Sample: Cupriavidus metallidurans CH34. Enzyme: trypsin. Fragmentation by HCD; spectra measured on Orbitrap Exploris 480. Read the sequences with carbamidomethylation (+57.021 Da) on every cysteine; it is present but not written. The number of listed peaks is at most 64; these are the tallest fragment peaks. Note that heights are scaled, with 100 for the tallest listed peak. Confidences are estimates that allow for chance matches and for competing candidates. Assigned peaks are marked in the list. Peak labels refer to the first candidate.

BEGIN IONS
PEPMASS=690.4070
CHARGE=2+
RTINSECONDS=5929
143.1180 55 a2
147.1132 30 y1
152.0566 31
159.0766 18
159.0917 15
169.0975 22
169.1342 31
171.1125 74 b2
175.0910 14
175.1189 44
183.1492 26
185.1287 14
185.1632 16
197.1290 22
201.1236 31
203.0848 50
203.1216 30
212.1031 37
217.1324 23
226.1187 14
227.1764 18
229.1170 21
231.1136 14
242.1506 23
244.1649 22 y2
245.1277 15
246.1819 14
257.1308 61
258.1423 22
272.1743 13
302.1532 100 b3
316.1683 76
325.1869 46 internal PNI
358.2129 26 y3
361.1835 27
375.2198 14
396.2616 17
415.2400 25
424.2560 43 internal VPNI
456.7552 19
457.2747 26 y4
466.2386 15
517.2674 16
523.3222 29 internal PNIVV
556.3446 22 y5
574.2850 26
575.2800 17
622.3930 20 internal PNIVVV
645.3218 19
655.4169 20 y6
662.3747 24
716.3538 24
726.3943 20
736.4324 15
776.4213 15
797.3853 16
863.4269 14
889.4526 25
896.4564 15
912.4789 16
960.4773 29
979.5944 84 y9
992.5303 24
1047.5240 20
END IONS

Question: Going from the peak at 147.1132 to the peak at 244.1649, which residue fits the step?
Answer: The two peaks differ by 97.0517; this matches proline (P), residue mass 97.0528.

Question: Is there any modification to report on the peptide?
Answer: Negative.

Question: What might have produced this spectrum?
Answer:
1) VAMVPNIVVVNPK - very high

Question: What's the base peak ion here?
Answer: The peak at m/z 302.1532 is assigned to b3, which represents the first 3 residues (VAM), charge 1+.

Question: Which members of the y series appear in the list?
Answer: y1, y2, y3, y4, y5, y6 and y9.